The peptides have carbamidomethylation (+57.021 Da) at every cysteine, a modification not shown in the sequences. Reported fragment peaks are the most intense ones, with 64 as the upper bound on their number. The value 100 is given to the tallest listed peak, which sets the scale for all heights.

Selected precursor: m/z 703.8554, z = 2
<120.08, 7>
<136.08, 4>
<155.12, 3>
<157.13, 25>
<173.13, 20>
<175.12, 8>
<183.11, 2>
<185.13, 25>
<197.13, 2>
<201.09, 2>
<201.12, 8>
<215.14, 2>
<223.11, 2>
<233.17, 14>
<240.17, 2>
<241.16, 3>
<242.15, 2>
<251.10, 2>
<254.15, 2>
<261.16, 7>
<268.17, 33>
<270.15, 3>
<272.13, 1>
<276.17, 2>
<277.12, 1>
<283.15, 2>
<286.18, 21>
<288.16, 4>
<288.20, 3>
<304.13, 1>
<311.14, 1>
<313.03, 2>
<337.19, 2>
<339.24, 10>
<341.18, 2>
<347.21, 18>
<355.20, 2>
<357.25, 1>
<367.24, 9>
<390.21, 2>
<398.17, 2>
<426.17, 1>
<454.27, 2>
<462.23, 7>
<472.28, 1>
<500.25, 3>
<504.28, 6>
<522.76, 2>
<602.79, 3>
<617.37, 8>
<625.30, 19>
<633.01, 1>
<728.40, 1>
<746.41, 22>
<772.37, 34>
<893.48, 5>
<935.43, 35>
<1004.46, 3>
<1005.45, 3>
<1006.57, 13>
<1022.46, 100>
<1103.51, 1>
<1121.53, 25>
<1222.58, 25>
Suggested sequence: ALTVSYFYDATR (99%)
Modifications: none; Calculated monoisotopic mass: 1405.6878 Da; Intensity explained: 78%; Protein: Homer protein homolog 3 (HOMER3, Q9NSC5); Protein positions: 34-45; Protein's organism: Homo sapiens
Peaks accounted for: 120.08 [imm. F], 136.08 [imm. Y], 157.13 [a2+], 173.13 [internal-TV-CO], 175.12 [y1+], 183.11 [internal-TV-H2O], 185.13 [b2+], 197.13 [internal-LT-H2O], 201.12 [internal-TV], 215.14 [internal-LT], 223.11 [internal-SY-CO], 251.10 [internal-SY], 268.17 [b3-H2O+], 270.15 [internal-TVS-H2O], 276.17 [y2+], 283.15 [internal-YF-CO], 286.18 [b3+], 288.16 [internal-TVS], 311.14 [internal-YF], 347.21 [y3+], 367.24 [b4-H2O+], 398.17 [internal-SYF], 426.17 [internal-FYD], 454.27 [b5-H2O+], 462.23 [y4+], 472.28 [b5+], 602.79 [y10-H2O++], 625.30 [y5+], 772.37 [y6+], 935.43 [y7+], 1004.46 [y8-H2O+], 1022.46 [y8+], 1103.51 [y9-H2O+], 1121.53 [y9+], 1222.58 [y10+]

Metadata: Sample source (organism): Homo sapiens. The peptide ions were fragmented by HCD.